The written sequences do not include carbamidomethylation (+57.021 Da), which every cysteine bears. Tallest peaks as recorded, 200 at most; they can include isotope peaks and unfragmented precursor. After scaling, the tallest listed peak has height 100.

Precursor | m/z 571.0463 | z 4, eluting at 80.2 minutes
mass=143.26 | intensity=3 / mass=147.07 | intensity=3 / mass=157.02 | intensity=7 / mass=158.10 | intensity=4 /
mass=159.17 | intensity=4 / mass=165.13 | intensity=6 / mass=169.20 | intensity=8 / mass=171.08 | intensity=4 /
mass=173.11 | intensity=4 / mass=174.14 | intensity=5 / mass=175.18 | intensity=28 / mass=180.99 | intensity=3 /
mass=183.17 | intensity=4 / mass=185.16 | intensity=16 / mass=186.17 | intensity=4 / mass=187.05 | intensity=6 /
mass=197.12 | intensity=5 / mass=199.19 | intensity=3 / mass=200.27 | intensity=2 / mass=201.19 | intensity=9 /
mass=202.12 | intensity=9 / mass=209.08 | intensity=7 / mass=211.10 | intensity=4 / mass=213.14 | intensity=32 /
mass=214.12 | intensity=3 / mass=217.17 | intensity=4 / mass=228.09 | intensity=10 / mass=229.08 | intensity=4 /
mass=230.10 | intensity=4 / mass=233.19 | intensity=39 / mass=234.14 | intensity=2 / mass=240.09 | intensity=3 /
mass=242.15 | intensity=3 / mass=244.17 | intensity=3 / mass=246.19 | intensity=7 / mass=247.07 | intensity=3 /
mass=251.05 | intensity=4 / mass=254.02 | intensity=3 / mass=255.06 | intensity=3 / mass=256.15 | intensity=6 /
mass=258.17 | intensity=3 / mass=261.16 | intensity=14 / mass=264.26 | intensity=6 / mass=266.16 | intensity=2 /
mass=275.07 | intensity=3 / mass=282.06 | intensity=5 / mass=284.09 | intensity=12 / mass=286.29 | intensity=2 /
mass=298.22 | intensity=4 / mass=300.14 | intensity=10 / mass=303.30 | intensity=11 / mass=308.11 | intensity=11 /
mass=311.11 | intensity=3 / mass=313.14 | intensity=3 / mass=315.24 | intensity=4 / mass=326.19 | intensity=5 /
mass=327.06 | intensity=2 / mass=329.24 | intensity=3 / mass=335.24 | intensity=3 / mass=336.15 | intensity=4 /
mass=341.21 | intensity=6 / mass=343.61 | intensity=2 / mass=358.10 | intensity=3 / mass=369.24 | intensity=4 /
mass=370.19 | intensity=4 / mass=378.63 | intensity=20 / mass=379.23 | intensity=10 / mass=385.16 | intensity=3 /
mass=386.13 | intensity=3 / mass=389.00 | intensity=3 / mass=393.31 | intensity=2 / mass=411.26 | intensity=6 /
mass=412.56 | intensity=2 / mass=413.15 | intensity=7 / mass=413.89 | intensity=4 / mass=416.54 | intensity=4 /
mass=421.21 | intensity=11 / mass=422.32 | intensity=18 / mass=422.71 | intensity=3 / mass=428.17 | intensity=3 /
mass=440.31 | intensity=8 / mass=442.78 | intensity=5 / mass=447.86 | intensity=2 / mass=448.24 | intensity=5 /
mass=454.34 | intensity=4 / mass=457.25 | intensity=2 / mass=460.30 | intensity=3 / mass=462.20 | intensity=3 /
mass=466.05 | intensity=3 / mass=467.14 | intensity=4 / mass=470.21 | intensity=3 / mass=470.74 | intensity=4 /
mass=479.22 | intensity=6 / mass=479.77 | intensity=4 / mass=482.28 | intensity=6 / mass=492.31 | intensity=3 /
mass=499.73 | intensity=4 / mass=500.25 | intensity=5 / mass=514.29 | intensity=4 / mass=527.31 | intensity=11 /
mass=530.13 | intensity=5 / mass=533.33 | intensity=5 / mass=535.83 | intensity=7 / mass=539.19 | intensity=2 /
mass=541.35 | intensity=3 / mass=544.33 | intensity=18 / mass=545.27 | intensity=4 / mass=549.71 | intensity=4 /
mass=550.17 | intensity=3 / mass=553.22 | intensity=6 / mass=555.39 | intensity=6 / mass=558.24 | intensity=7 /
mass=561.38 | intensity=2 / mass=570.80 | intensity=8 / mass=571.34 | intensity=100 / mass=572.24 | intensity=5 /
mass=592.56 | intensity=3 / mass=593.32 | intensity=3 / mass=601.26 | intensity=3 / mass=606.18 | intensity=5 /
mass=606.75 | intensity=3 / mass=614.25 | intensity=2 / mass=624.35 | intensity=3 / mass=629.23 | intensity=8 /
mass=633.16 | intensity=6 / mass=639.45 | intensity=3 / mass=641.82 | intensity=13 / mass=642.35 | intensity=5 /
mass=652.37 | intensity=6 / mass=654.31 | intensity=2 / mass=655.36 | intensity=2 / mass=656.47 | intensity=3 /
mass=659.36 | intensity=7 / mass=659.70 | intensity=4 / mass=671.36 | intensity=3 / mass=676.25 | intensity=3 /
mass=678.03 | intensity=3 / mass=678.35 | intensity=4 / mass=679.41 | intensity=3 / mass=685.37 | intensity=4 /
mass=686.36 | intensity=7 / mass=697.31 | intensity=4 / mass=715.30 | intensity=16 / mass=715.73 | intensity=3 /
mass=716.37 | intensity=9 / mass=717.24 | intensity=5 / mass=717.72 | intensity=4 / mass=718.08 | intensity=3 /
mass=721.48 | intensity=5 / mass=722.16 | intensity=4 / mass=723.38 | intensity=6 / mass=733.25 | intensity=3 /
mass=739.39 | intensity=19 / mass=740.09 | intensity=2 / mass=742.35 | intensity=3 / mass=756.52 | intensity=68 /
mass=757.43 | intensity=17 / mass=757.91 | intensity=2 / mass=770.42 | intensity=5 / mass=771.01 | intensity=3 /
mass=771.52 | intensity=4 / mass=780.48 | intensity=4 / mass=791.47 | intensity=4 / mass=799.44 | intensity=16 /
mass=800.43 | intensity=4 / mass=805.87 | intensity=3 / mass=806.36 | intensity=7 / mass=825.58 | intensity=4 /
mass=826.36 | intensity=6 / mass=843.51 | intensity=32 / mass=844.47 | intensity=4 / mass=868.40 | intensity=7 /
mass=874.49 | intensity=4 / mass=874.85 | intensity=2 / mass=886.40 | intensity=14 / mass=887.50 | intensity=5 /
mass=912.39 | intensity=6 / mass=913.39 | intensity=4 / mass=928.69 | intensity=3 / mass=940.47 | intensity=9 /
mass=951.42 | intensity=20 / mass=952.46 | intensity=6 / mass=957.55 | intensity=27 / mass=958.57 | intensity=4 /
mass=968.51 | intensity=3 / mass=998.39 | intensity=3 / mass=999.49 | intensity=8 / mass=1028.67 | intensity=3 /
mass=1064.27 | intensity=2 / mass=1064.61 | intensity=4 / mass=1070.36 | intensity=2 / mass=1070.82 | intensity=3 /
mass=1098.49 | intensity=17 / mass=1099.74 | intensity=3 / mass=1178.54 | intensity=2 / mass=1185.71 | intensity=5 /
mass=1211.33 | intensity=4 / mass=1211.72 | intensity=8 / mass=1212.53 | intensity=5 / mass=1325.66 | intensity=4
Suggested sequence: IFCIHAGLSPDLNSPDQIKR
Match confidence: 99%
Elemental formula: C100H161N29O30S | Error: -5.4 ppm | Protein match: Serine/threonine-protein phosphatase (AB1Y20_009708, A0AB34K6N6) | Location: 199-218 | Neutral mass: 2280.156 Da | Order not shown by the fragments: I1-F2, I4-H5, A6-G7, Q17-I18
Assigned peaks:
175.18 y1+
233.19 a2+
261.16 b2+
303.30 y2+
421.21 b3+
422.32 y7++ or y11-H2O+++
535.83 y9++
544.33 y4+
545.27 y4+ 13C
641.82 y11++
659.36 y5+
671.36 b5+
756.52 y6+
757.43 y6+ 13C
799.44 b7+
800.43 b7+ 13C
843.51 y7+
844.47 y7+ 13C
912.39 b8+
913.39 b8+ 13C
957.55 y8+
958.57 y8+ 13C
999.49 b9+
1185.71 y10+
1211.72 b11+
1212.53 b11+ 13C

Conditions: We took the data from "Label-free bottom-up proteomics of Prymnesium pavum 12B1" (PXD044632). Taxonomy: Prymnesium parvum. The sample: strain: 12B1; material: lyophilized cell pellet; extract: tryptic peptides (urea/SDS lysate). For digestion, trypsin was used. Run on Orbitrap Fusion, fragmented with HCD. MS2 resolution: low (0.5 m/z tolerance).